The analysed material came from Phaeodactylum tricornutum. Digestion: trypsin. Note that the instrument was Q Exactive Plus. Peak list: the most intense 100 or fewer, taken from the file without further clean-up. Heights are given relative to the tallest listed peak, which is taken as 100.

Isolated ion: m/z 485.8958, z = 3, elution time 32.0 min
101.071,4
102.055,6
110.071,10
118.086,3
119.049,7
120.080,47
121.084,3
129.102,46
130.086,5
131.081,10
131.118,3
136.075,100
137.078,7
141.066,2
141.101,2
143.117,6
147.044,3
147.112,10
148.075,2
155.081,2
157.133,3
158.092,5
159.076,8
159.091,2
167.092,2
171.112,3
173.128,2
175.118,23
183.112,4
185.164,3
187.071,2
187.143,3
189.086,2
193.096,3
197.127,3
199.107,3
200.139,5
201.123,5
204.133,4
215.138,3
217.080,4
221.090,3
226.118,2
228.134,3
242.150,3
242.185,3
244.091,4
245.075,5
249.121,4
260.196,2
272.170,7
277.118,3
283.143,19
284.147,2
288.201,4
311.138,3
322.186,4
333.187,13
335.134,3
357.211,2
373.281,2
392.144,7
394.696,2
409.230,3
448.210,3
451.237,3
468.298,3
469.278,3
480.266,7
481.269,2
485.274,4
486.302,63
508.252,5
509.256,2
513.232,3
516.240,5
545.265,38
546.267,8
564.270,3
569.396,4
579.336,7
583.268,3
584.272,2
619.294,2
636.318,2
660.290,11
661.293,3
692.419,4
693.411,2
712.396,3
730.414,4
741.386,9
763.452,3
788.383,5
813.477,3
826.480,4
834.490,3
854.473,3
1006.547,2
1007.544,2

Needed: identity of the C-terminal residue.
R = arginine.

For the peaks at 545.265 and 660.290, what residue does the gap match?
Difference 115.025, in line with aspartate (D) (residue mass 115.027).

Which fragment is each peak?
175.118,y1
333.187,y3
448.210,y4
545.265,y5
660.290,y6
788.383,y7
394.696,y7++
451.237,y8++
311.138,b2
158.092,y1-NH3
564.270,y10-H2O++
283.143,a2
131.081,SA-CO internal
141.066,SA-H2O internal
159.076,SA internal
217.080,ED-CO internal
242.185,LK internal
245.075,ED internal
249.121,FE-CO internal
277.118,FE internal
357.211,DLK internal
392.144,FED internal
102.055,E immonium
120.080,F immonium
136.075,Y immonium
121.084,F immonium M+1
137.078,Y immonium M+1
284.147,a2 M+1
546.267,y5 M+1
661.293,y6 M+1

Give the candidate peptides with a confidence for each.
YFEDLKDPDSAR [very strong, 99%]

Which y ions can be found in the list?
y1, y3, y4, y5, y6, y7 and y8.

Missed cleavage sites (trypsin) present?
1 found, after K6.

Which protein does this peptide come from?
dolichyl-diphosphooligosaccharide--protein glycotransferase (PHATRDRAFT_55198, B7GE39), residues 767 to 778.